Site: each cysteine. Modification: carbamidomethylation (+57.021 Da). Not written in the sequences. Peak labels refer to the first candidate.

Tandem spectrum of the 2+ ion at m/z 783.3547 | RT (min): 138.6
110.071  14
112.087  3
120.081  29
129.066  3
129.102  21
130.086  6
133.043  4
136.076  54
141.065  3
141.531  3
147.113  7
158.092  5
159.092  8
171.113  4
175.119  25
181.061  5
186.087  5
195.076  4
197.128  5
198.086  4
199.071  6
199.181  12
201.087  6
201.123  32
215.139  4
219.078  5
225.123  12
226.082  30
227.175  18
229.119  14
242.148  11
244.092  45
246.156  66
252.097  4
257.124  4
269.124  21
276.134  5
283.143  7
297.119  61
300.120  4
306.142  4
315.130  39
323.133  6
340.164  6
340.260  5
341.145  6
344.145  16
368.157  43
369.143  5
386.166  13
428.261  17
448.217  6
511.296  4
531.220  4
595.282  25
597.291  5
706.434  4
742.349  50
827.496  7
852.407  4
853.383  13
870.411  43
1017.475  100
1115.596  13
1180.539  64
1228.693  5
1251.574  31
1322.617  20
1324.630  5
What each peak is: 175.119 is y1 +R, 246.156 is y2 +A, 448.217 is y4 +SD, 595.282 is y5 +F, 742.349 is y6 +F, 870.411 is y7 +Q, 1017.475 is y8 +F, 1180.539 is y9 +Y, 1251.574 is y10 +A, 1322.617 is y11 +A, 244.092 is b2 +EN, 315.130 is b3 +A, 386.166 is b4 +A, 158.092 is y1-NH3, 852.407 is y7-H2O, 853.383 is y7-NH3, 226.082 is b2-H2O, 297.119 is b3-H2O, 368.157 is b4-H2O, 369.143 is b4-NH3, 531.220 is b5-H2O, 186.087 is int NA, 257.124 is int NAA, 276.134 is int FQ, 306.142 is int AAY, 112.087 is immonium R-NH3, 120.081 is immonium F, 136.076 is immonium Y
Candidates, best first:
1) ENAAYFQFFSDAR, 99%
Calculated monoisotopic mass: 1564.6947 Da
Precursor mass error: +0.1 ppm
Bonds covered: 10 of 12
From protein: Microtubule-actin cross-linking factor 1, isoforms 1/2/3/4 (Macf1, Q9QXZ0)
Protein's organism: Mus musculus
Neutral mass: 1564.695 Da

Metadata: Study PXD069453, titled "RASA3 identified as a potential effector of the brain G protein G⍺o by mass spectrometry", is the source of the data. Source organism: Mus musculus. Sample conditions: material: whole brain lysate immunoprecipitate; treatment: anti-Gαo IP, GDP; dose: 100 µM nucleotide; extract: gel plug in-gel tryptic digest. For digestion, trypsin was used. Measurements were performed with Q Exactive Plus as the instrument.